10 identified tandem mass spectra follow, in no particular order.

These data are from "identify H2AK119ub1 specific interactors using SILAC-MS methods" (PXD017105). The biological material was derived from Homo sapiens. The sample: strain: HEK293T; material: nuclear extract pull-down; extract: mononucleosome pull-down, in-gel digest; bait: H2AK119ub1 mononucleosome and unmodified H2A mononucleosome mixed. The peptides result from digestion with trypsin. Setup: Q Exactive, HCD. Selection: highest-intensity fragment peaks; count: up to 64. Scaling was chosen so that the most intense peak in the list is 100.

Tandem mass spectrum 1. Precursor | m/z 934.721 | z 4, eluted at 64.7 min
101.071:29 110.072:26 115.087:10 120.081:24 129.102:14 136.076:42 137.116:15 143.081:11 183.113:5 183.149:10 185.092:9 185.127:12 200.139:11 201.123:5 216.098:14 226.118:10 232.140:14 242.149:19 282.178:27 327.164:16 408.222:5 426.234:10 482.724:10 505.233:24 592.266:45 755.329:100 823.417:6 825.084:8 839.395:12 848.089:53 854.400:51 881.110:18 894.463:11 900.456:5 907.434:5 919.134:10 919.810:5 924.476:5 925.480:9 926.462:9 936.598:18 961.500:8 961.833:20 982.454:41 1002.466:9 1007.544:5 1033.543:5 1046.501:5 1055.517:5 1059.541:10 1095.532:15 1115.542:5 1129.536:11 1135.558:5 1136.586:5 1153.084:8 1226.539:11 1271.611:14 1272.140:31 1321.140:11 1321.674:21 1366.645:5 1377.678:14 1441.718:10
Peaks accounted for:
232.140 → y2 +GR
505.233 → y5 +GSE
592.266 → y6 +S
755.329 → y7 +Y
854.400 → y8 +V
982.454 → y9 +Q
1095.532 → y10 +L
1366.645 → y13 +GDV
1059.541 → y20++
143.081 → b2 +AA
823.417 → b8
894.463 → b9 +A
1007.544 → b10 +I
1271.611 → b23++
848.089 → b23+++
1321.140 → b24++ +V
881.110 → b24+++
1377.678 → b25++ +L
1441.718 → b26++ +Q
961.500 → b26+++
216.098 → y4-NH3++
482.724 → y9-H2O++
226.118 → b3-H2O
327.164 → b4-H2O
426.234 → b5-H2O
115.087 → a2
183.113 → internal TV-H2O
185.127 → internal LA
201.123 → internal TV
242.149 → internal IQ
101.071 → Imm-Q
110.072 → Imm-H
136.076 → Imm-Y
961.833 → b26+++ 13C
Likeliest peptide: AATTVEHLAIQC(cam)HWSQRPAVIGDVLQVYSGSEGR
Match probability: 90%
Runners-up: none
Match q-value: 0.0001 | Observed mass: 3734.855 Da

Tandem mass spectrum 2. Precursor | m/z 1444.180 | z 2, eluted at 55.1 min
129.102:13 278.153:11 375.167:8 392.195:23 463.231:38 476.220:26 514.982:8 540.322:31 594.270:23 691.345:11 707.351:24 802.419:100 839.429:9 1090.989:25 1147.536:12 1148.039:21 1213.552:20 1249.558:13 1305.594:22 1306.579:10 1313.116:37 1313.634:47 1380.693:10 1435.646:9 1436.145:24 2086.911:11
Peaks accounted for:
278.153 → y2 +MK
392.195 → y3 +N
463.231 → y4 +A
594.270 → y5 +M
707.351 → y6 +L
1313.116 → y23++
476.220 → b4
802.419 → b7 +PTK
1090.989 → b19++
1147.536 → b20++ +L
1305.594 → b23++ +MAN
129.102 → y1-H2O
375.167 → y3-NH3
1435.646 → precursor-NH3++
1148.039 → b20++ 13C
1436.145 → precursor-NH3++ 13C
Likeliest peptide: FDGRPTKPPPNSYSLYC(cam)AELMANMK
Match probability: 90%
Runners-up: none
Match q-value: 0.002 | Observed mass: 2886.345 Da

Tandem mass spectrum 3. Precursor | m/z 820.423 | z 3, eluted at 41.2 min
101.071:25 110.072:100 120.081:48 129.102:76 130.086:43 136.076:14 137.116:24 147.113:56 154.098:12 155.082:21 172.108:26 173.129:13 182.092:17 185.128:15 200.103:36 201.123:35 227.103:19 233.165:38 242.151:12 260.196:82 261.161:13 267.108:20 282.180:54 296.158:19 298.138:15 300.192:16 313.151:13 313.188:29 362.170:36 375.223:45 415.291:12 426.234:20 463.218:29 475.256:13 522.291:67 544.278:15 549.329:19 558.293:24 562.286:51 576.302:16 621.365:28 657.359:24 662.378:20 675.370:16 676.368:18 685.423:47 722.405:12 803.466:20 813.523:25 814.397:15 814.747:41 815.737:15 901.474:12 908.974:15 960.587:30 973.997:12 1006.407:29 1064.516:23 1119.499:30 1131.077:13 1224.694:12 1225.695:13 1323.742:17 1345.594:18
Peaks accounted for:
147.113 → y1 +K
260.196 → y2 +I
685.423 → y6
813.523 → y7 +K
960.587 → y8 +F
549.329 → y9++ +H
1323.742 → y11 +PE
662.378 → y11++
973.997 → y16++
200.103 → b2 +QA
313.188 → b3 +L
129.102 → y1-H2O
130.086 → y1-NH3
182.092 → b2-H2O
296.158 → b3-NH3
1006.407 → b9-NH3
1119.499 → b10-NH3
1345.594 → b12-NH3
101.071 → a1
172.108 → a2
814.747 → precursor-NH3+++
185.128 → internal AL
227.103 → internal PE
242.151 → internal QL
267.108 → internal EH
313.151 → internal PSQ
426.234 → internal PSQL
110.072 → Imm-H
120.081 → Imm-F
Likeliest peptide: QALAEHEDELPEHFKPSQLIK
Match probability: 99%
Runners-up: none
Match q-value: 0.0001 | Observed mass: 2458.247 Da

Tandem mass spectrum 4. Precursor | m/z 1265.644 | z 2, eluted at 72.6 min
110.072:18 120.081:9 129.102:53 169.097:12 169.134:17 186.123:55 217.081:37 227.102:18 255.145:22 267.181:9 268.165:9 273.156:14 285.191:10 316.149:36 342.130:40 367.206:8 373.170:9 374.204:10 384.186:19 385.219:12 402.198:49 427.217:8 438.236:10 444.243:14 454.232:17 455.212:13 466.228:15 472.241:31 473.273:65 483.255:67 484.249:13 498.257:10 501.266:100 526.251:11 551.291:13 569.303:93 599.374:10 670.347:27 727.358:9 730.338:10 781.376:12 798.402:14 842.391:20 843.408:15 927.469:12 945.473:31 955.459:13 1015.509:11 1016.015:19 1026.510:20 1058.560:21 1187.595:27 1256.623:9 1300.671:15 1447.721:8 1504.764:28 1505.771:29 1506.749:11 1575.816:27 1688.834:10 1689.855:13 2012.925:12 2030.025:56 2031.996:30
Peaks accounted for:
385.219 → y3 +HTK
569.303 → y5 +PS
670.347 → y6 +T
798.402 → y7 +Q
945.473 → y8 +F
1058.560 → y9 +L
1187.595 → y10 +E
1300.671 → y11 +I
1504.764 → y13 +GF
1575.816 → y14 +A
2030.025 → y18
1015.509 → y18++
186.123 → b2 +GK
273.156 → b3 +S
402.198 → b4 +E
501.266 → b5 +V
727.358 → b7 +PE
842.391 → b8 +D
955.459 → b9 +L
1026.510 → b10 +A
129.102 → y1-H2O
367.206 → y3-H2O
551.291 → y5-H2O
781.376 → y7-NH3
927.469 → y8-H2O
169.097 → b2-NH3
255.145 → b3-H2O
384.186 → b4-H2O
483.255 → b5-H2O
374.204 → a4
473.273 → a5
1256.623 → precursor-H2O++
217.081 → internal SE
227.102 → internal PE
316.149 → internal SEV
342.130 → internal PED
444.243 → internal KSEV
455.212 → internal EVPE
526.251 → internal PEDLA
110.072 → Imm-H
120.081 → Imm-F
1016.015 → y18++ 13C
1505.771 → y13 13C
Likeliest peptide: GKSEVPEDLAGFIELFQTPSHTK
Match probability: 99%
Runners-up: none
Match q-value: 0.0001 | Observed mass: 2529.273 Da

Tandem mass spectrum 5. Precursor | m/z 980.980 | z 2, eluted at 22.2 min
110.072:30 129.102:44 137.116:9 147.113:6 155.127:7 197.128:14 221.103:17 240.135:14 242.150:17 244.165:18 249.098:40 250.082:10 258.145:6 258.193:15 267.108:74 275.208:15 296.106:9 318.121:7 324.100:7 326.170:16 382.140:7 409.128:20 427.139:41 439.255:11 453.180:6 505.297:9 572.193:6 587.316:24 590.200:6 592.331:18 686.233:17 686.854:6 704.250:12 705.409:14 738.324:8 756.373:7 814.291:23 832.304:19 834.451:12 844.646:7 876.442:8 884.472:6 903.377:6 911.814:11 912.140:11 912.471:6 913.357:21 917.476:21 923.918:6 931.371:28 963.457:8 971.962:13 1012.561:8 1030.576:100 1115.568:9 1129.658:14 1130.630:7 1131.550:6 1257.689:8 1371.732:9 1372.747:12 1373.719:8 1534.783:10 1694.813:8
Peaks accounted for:
147.113 → y1 +K
275.208 → y2 +K
505.297 → y4 +TE
592.331 → y5 +S
705.409 → y6 +L
834.451 → y7 +E
1030.576 → y9 +PV
1129.658 → y10 +V
1257.689 → y11 +Q
1371.732 → y12 +N
1534.783 → y13 +Y
1694.813 → y14 +C(cam)
267.108 → b2 +EH
427.139 → b3 +C(cam)
590.200 → b4 +Y
704.250 → b5 +N
832.304 → b6 +Q
931.371 → b7 +V
129.102 → y1-H2O
1012.561 → y9-H2O
249.098 → b2-H2O
409.128 → b3-H2O
572.193 → b4-H2O
686.233 → b5-H2O
814.291 → b6-H2O
913.357 → b7-H2O
903.377 → a7
971.962 → precursor-H2O++
197.128 → internal VP
240.135 → internal EK-H2O
258.145 → internal EK
296.106 → internal C(cam)Y-CO
324.100 → internal C(cam)Y
326.170 → internal PVE
439.255 → internal PVEL
110.072 → Imm-H
1372.747 → y12 13C
Likeliest peptide: EHC(cam)YNQVPVELSTEKK
Match probability: 99%
Runners-up: none
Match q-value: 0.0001 | Observed mass: 1959.945 Da

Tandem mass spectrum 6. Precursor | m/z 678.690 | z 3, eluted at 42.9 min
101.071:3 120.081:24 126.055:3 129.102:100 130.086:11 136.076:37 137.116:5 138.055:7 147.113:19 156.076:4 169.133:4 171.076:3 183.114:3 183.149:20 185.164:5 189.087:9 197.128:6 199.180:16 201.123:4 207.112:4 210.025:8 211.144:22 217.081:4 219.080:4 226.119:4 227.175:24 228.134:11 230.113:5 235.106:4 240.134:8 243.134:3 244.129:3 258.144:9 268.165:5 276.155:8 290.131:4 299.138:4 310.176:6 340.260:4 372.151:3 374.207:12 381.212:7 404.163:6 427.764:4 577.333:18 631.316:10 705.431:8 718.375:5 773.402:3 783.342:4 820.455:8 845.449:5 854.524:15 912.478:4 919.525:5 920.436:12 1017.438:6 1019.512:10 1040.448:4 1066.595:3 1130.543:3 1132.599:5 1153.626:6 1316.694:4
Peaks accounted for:
147.113 → y1 +K
310.176 → y2 +Y
381.212 → y3 +A
577.333 → y5 +PV
705.431 → y6 +K
820.455 → y7 +D
919.525 → y8 +V
1066.595 → y9 +F
1153.626 → y10 +S
1316.694 → y11 +Y
845.449 → y14++ +PLY
217.081 → b2 +SE
718.375 → b6
129.102 → y1-H2O
130.086 → y1-NH3
189.087 → a2
268.165 → internal PVA
374.207 → internal PLY
120.081 → Imm-F
136.076 → Imm-Y
Likeliest peptide: SEKPLYYSFVDKPVAYK
Match probability: 99%
Runners-up: none
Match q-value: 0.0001 | Observed mass: 2033.048 Da

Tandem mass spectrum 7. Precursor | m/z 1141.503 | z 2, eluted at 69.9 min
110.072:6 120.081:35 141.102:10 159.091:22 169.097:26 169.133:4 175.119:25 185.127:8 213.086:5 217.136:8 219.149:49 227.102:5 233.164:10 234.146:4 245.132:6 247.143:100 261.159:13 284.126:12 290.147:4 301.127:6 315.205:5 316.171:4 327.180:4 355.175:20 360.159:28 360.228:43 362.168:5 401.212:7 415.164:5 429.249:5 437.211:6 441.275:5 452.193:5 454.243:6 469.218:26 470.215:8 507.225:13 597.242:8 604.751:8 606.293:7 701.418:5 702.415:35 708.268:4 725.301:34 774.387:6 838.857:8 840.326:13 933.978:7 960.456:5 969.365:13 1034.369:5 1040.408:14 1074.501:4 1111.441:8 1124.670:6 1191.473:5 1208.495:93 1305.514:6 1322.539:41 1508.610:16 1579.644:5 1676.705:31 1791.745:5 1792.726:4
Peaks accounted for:
175.119 → y1 +R
290.147 → y2 +D
437.211 → y3 +F
597.242 → y4 +C(cam)
725.301 → y5 +Q
840.326 → y6 +D
969.365 → y7 +E
1040.408 → y8 +A
1111.441 → y9 +A
1208.495 → y10 +P
604.751 → y10++
1322.539 → y11 +N
1508.610 → y12 +W
1579.644 → y13 +A
1676.705 → y14 +P
838.857 → y14++
1791.745 → y15 +D
247.143 → b2 +VF
360.228 → b3 +L
606.293 → b5 +MD
774.387 → b7 +PA
960.456 → b8 +W
1074.501 → b9 +N
708.268 → y5-NH3
1191.473 → y10-NH3
1305.514 → y11-NH3
219.149 → a2
141.102 → internal PA-CO
169.097 → internal PA
213.086 → internal DP
217.136 → internal LM-CO
233.164 → internal FL-CO
245.132 → internal LM
261.159 → internal FL
301.127 → internal WN
355.175 → internal PAW
360.159 → internal LMD
415.164 → internal MDPA
469.218 → internal PAWN
507.225 → internal FLMD
120.081 → Imm-F
159.091 → Imm-W
Likeliest peptide: VFLMDPAWNPAAEDQC(cam)FDR
Match probability: 99%
Runners-up: none
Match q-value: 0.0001 | Observed mass: 2280.991 Da

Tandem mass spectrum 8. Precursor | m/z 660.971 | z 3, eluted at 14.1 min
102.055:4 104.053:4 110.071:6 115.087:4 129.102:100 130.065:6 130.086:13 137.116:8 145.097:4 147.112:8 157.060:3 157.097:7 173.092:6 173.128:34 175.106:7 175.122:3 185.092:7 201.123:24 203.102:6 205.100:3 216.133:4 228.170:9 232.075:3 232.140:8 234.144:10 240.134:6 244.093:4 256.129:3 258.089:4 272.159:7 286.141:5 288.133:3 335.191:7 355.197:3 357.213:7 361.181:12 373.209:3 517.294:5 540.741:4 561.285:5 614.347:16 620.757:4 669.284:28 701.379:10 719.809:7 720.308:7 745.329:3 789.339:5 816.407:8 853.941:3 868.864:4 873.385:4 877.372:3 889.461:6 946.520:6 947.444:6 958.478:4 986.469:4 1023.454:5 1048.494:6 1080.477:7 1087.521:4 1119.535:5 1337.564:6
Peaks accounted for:
232.140 → y2 +GR
361.181 → y3 +E
789.339 → y7
1023.454 → y9 +PH
1080.477 → y10 +G
540.741 → y10++
620.757 → y11++ +C(cam)
1337.564 → y12 +P
669.284 → y12++
719.809 → y13++ +T
877.372 → y15++ +EW
228.170 → b2 +VK
357.213 → b3 +E
868.864 → y15-NH3++
102.055 → Imm-E
110.071 → Imm-H
720.308 → y13++ 13C
Likeliest peptide: VKEWTPC(cam)GPHQGQDEGR
Match probability: 99%
Runners-up: none
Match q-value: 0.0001 | Observed mass: 1979.891 Da

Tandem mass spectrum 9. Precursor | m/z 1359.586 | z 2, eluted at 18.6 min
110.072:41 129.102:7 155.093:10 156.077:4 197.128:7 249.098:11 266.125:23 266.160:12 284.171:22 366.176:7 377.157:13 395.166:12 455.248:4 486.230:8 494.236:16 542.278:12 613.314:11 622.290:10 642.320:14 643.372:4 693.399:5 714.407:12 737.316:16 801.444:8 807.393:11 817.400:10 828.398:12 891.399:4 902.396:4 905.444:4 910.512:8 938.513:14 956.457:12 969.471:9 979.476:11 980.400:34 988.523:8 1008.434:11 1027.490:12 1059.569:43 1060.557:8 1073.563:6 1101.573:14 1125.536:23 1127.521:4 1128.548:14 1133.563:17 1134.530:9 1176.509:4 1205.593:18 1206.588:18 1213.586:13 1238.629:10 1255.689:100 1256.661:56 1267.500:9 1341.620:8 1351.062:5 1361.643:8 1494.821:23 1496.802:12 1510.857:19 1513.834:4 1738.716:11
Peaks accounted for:
284.171 → y2 +HK
486.230 → y4 +SD
1008.434 → y9
1267.500 → y12 +GSD
266.125 → b2 +HQ
395.166 → b3 +E
494.236 → b4 +V
622.290 → b5 +Q
737.316 → b6 +D
980.400 → b8 +QD
1176.509 → b10 +PV
129.102 → y1-H2O
266.160 → y2-H2O
249.098 → b2-NH3
377.157 → b3-H2O
1351.062 → precursor-NH3++
110.072 → Imm-H
Likeliest peptide: HQEVQDQDPVFQGSDSSGYQSDHK
Match probability: 90%
Runners-up: none
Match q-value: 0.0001 | Observed mass: 2717.157 Da

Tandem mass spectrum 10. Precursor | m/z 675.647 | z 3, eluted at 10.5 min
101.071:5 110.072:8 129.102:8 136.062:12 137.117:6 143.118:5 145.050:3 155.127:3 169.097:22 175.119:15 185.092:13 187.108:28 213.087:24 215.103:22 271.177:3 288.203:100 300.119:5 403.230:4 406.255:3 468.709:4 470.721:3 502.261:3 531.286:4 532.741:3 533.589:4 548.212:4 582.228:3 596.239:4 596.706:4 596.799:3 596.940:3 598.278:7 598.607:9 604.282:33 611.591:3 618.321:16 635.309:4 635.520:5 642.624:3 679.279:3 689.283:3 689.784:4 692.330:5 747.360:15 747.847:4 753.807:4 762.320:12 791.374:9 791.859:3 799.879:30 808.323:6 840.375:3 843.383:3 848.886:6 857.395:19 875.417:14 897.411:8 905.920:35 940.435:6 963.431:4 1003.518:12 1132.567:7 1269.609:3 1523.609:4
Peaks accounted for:
175.119 → y1 +R
288.203 → y2 +L
403.230 → y3 +D
531.286 → y4 +Q
618.321 → y5 +S
747.360 → y6 +E
875.417 → y7 +Q
1003.518 → y8 +K
502.261 → y8++
1132.567 → y9 +E
1269.609 → y10 +H
635.309 → y10++
692.330 → y11++ +N
799.879 → y13++ +SQ
857.395 → y14++ +D
905.920 → y15++ +P
604.282 → y15+++
963.431 → y16++ +D
642.624 → y16+++
215.103 → b2 +VD
271.177 → y2-NH3
747.847 → y12-NH3++
791.374 → y13-NH3++
848.886 → y14-NH3++
897.411 → y15-NH3++
187.108 → a2
185.092 → internal DP-CO
213.087 → internal DP
300.119 → internal PDS
679.279 → internal PDSQNH
101.071 → Imm-Q
110.072 → Imm-H
Likeliest peptide: VDPDSQNHEKQESQDLR
Match probability: 99%
Runners-up: none
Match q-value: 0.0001 | Observed mass: 2023.919 Da